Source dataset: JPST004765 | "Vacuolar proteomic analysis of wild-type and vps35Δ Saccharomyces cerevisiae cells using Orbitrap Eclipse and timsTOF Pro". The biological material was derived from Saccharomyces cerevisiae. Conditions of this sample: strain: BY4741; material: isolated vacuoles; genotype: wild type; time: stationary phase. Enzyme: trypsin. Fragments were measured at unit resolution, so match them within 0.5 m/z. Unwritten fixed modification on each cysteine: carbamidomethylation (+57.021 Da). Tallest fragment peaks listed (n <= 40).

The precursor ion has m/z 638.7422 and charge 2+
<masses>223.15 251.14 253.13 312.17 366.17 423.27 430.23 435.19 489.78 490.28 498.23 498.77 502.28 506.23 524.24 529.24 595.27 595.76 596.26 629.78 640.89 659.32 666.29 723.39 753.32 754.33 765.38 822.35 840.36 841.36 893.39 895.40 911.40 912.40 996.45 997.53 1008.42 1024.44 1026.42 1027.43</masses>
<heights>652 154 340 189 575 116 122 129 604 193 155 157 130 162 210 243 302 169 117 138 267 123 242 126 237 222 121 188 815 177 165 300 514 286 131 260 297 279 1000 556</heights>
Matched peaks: 253.13 y2 +SM(ox), 529.24 y4 +FE, 666.29 y5 +H, 753.32 y6 +S, 840.36 y7 +S, 911.40 y8 +A, 1026.42 y9 +D, 595.27 y10 2+ +Y, 251.14 b2 +SY, 366.17 b3 +D, 524.24 b5 +AS, 895.40 b8 +SHF, 1024.44 b9 +E, 822.35 y7-H2O, 893.39 y8-H2O, 1008.42 y9-H2O, 506.23 b5-H2O, 223.15 a2, 996.45 a9, 629.78 parent-H2O 2+, 841.36 y7 M+1, 912.40 y8 M+1, 1027.43 y9 M+1
Leading candidate: SYDASSHFESM(ox)
Chance of being right: 99%
Molecular formula: C53H73N13O22S
Monoisotopic mass: 1275.4714 Da
Mass error: -1.2 ppm
Matched intensity: 71%
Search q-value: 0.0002
Source protein: Rab GDP-dissociation inhibitor (GDI1, P39958)
Protein positions: 414-424
Species: Saccharomyces cerevisiae
Order taken from the database: S10-M11